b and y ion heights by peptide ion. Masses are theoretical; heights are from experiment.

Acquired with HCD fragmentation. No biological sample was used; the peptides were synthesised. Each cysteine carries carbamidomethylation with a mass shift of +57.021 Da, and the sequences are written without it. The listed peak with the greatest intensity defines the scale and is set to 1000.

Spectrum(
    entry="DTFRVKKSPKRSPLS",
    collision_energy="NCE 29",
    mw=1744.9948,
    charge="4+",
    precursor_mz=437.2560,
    msms={106.050: (500, "y1"), 217.082: (134, "b2"), 219.134: (24, "y2"), 260.629: (16, "b4²⁺"), 316.187: (10, "y3"), 333.870: (9, "y9³⁺"), 374.211: (14, "b6²⁺"), 392.737: (66, "y7²⁺"), 396.568: (32, "b10³⁺"), 436.253: (92, "y8²⁺"), 438.259: (130, "b7²⁺"), 448.602: (35, "b11³⁺"), 461.625: (72, "y12³⁺"), 477.612: (38, "b12³⁺"), 481.775: (90, "b8²⁺"), 500.301: (175, "y9²⁺"), 509.963: (107, "b13³⁺"), 510.647: (919, "y13³⁺"), 520.251: (41, "b4"), 530.301: (12, "b9²⁺"), 544.330: (196, "y14³⁺"), 547.658: (1000, "b14³⁺"), 559.320: (24, "y5"), 564.348: (33, "y10²⁺"), 613.883: (22, "y11²⁺"), 619.320: (35, "b5"), 747.415: (37, "b6"), 784.468: (28, "y7"), 871.500: (10, "y8")}
)

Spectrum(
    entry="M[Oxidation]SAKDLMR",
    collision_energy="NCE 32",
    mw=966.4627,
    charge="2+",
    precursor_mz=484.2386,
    msms={175.119: (532, "y1"), 235.075: (316, "b2"), 306.112: (133, "b3"), 306.159: (134, "y2"), 331.686: (152, "y5²⁺"), 367.205: (216, "y6²⁺"), 397.183: (38, "b7²⁺"), 410.721: (314, "y7²⁺"), 419.243: (537, "y3"), 534.270: (1000, "y4"), 549.234: (76, "b5"), 662.365: (622, "y5"), 733.403: (632, "y6"), 820.435: (347, "y7")}
)

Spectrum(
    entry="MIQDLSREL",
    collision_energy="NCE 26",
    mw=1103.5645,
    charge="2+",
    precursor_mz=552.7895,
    msms={132.102: (29, "y1"), 245.132: (275, "b2"), 261.145: (7, "y2"), 309.184: (13, "y5²⁺"), 373.190: (90, "b3"), 417.246: (57, "y3"), 422.721: (20, "b7²⁺"), 430.727: (177, "y7²⁺"), 487.269: (79, "y8²⁺"), 488.217: (70, "b4"), 504.278: (249, "y4"), 601.301: (28, "b5"), 617.362: (173, "y5"), 732.389: (473, "y6"), 844.435: (73, "b7"), 860.447: (1000, "y7"), 973.531: (105, "y8")}
)

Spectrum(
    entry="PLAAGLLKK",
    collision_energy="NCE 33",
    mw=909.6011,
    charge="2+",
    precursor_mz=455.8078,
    msms={147.113: (453, "y1"), 211.144: (739, "b2"), 275.208: (163, "y2"), 282.181: (309, "b3"), 410.240: (70, "b5"), 523.324: (80, "b6"), 558.397: (137, "y5"), 629.434: (257, "y6"), 700.472: (1000, "y7"), 813.556: (488, "y8")}
)

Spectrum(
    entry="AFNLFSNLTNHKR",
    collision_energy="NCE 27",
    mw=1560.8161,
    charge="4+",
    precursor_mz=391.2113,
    msms={175.119: (226, "y1"), 219.113: (260, "b2"), 220.640: (28, "y3²⁺"), 277.662: (57, "y4²⁺"), 303.214: (107, "y2"), 328.185: (271, "y5²⁺"), 333.156: (842, "b3"), 384.727: (339, "y6²⁺"), 440.273: (124, "y3"), 441.749: (343, "y7²⁺"), 446.240: (271, "b4"), 485.265: (1000, "y8²⁺"), 554.316: (245, "y4"), 558.799: (178, "y9²⁺"), 593.308: (29, "b5"), 615.341: (56, "y10²⁺"), 655.363: (481, "y5"), 672.363: (10, "y11²⁺"), 768.448: (127, "y6"), 882.490: (12, "y7"), 969.522: (10, "y8")}
)

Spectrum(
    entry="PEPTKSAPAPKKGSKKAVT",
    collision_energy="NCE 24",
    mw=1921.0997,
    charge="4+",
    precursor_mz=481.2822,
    msms={120.066: (32, "y1"), 219.134: (7, "y2"), 227.103: (248, "b2"), 277.153: (10, "b5²⁺"), 320.669: (11, "b6²⁺"), 345.711: (8, "y7²⁺"), 348.557: (7, "y10³⁺"), 356.187: (94, "b7²⁺"), 368.873: (4, "b11³⁺"), 404.587: (158, "y12³⁺"), 409.758: (31, "y8²⁺"), 411.571: (27, "b12³⁺"), 418.266: (9, "y4"), 425.203: (19, "b4"), 428.266: (20, "y13³⁺"), 430.579: (4, "b13³⁺"), 440.232: (11, "b9²⁺"), 457.277: (32, "y14³⁺"), 459.589: (3, "b14³⁺"), 499.975: (13, "y15³⁺"), 522.332: (86, "y10²⁺"), 533.658: (21, "y16³⁺"), 544.986: (5, "b16³⁺"), 552.806: (9, "b11²⁺"), 553.298: (32, "b5"), 557.851: (25, "y11²⁺"), 566.009: (1000, "y17³⁺"), 568.665: (12, "b17³⁺"), 601.688: (70, "b18³⁺"), 606.377: (290, "y12²⁺"), 609.023: (54, "y18³⁺"), 616.854: (5, "b12²⁺"), 640.330: (5, "b6"), 641.896: (25, "y13²⁺"), 685.412: (74, "y14²⁺"), 690.414: (34, "y7"), 711.367: (22, "b7"), 749.459: (17, "y15²⁺"), 799.983: (12, "y16²⁺"), 818.509: (11, "y8"), 879.457: (4, "b9")}
)

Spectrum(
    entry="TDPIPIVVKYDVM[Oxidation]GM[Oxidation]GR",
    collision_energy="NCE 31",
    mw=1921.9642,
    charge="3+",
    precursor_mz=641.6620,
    msms={175.119: (44, "y1"), 190.092: (6, "y3²⁺"), 217.082: (173, "b2"), 232.140: (8, "y2"), 314.135: (252, "b3"), 427.219: (102, "b4"), 436.197: (33, "y4"), 544.747: (97, "y9²⁺"), 583.233: (43, "y5"), 594.281: (80, "y10²⁺"), 643.815: (271, "y11²⁺"), 682.301: (52, "y6"), 700.357: (77, "y12²⁺"), 748.884: (1000, "y13²⁺"), 797.328: (60, "y7"), 805.426: (43, "y14²⁺"), 853.952: (106, "y15²⁺"), 911.466: (12, "y16²⁺"), 960.391: (178, "y8"), 1088.486: (125, "y9"), 1187.555: (80, "y10"), 1286.623: (29, "y11")}
)

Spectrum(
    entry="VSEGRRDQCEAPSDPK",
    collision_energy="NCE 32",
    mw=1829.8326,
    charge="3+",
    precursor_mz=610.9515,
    msms={147.113: (42, "y1"), 187.108: (1, "b2"), 244.166: (397, "y2"), 400.704: (22, "b7²⁺"), 464.733: (3, "b8²⁺"), 529.273: (3, "b5"), 543.277: (3, "y5"), 544.749: (1, "b9²⁺"), 609.270: (31, "b10²⁺"), 614.314: (2, "y6"), 644.789: (19, "b11²⁺"), 685.374: (2, "b6"), 693.315: (2, "b12²⁺"), 736.831: (12, "b13²⁺"), 758.352: (51, "y13²⁺"), 794.344: (1000, "b14²⁺"), 800.401: (12, "b7"), 842.871: (5, "b15²⁺"), 1031.446: (3, "y9")}
)

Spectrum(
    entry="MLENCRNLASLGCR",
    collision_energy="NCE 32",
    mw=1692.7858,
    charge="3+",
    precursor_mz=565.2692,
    msms={175.119: (54, "y1"), 245.132: (104, "b2"), 374.174: (11, "b3"), 392.171: (104, "y3"), 459.700: (10, "b7²⁺"), 488.217: (10, "b4"), 505.255: (57, "y4"), 516.242: (13, "b8²⁺"), 523.780: (11, "y9²⁺"), 592.287: (375, "y5"), 603.795: (53, "y10²⁺"), 660.817: (300, "y11²⁺"), 663.324: (161, "y6"), 725.338: (1000, "y12²⁺"), 776.408: (9, "y7"), 781.880: (482, "y13²⁺"), 890.451: (35, "y8"), 918.392: (35, "b7"), 1031.476: (14, "b8")}
)

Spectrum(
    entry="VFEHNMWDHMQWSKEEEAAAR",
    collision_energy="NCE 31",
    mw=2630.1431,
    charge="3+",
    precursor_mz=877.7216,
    msms={175.119: (259, "y1"), 247.144: (320, "b2"), 376.187: (66, "b3"), 388.230: (286, "y4"), 495.746: (60, "y9²⁺"), 513.246: (326, "b4"), 517.273: (259, "y5"), 588.786: (238, "y10²⁺"), 598.751: (370, "b9²⁺"), 627.289: (251, "b5"), 646.315: (376, "y6"), 718.335: (330, "y12²⁺"), 728.300: (649, "b11²⁺"), 758.329: (291, "b6"), 775.358: (712, "y7"), 786.865: (706, "y13²⁺"), 821.340: (236, "b12²⁺"), 844.378: (204, "y14²⁺"), 903.453: (485, "y8"), 928.903: (245, "b14²⁺"), 990.485: (1000, "y9"), 1002.938: (483, "y16²⁺"), 1059.435: (454, "b8"), 1059.960: (682, "y17²⁺"), 1128.489: (270, "y18²⁺"), 1176.564: (783, "y10"), 1193.010: (381, "y19²⁺"), 1193.504: (322, "b19²⁺"), 1196.494: (94, "b9"), 1304.623: (453, "y11"), 1455.593: (76, "b11")}
)

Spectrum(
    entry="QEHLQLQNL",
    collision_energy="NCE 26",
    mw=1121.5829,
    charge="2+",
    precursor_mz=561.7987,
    msms={132.102: (175, "y1"), 246.145: (837, "y2"), 258.108: (22, "b2"), 318.659: (57, "b5²⁺"), 374.203: (131, "y3"), 375.201: (179, "b6²⁺"), 395.167: (128, "b3"), 439.230: (362, "b7²⁺"), 496.251: (280, "b8²⁺"), 508.251: (188, "b4"), 615.346: (32, "y5"), 636.310: (682, "b5"), 749.394: (795, "b6"), 877.453: (1000, "b7"), 991.496: (181, "b8")}
)

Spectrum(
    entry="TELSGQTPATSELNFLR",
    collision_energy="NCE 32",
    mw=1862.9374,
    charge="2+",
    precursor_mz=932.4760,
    msms={175.119: (169, "y1"), 231.098: (404, "b2"), 344.182: (65, "b3"), 435.271: (60, "y3"), 574.309: (47, "y10²⁺"), 662.398: (90, "y5"), 717.341: (52, "b7"), 791.441: (65, "y6"), 878.473: (99, "y7"), 979.521: (108, "y8"), 1050.558: (114, "y9"), 1147.611: (1000, "y10"), 1248.658: (301, "y11"), 1376.717: (93, "y12"), 1433.738: (150, "y13"), 1520.770: (106, "y14")}
)

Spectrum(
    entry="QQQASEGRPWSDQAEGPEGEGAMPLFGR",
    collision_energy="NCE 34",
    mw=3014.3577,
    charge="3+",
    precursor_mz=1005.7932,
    msms={175.119: (415, "y1"), 232.140: (253, "y2"), 257.124: (323, "b2"), 379.209: (176, "y3"), 385.183: (93, "b3"), 589.346: (1000, "y5"), 630.806: (89, "y12²⁺"), 720.386: (348, "y6"), 791.423: (119, "y7"), 848.445: (882, "y8"), 885.417: (157, "b8"), 977.487: (195, "y9"), 1034.509: (765, "y10"), 1163.551: (226, "y11"), 1172.542: (261, "y22²⁺"), 1260.604: (361, "y12"), 1280.580: (123, "y24²⁺"), 1316.098: (112, "y25²⁺"), 1317.626: (604, "y13"), 1446.668: (103, "y14")}
)

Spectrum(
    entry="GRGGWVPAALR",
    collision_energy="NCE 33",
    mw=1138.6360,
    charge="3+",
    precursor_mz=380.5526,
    msms={175.119: (247, "y1"), 214.130: (49, "b2"), 257.630: (25, "b5²⁺"), 264.169: (323, "y5²⁺"), 271.151: (70, "b3"), 288.203: (35, "y2"), 307.164: (11, "b6²⁺"), 328.173: (97, "b4"), 359.240: (231, "y3"), 430.277: (556, "y4"), 514.252: (530, "b5"), 527.330: (1000, "y5"), 613.320: (112, "b6"), 626.398: (4, "y6")}
)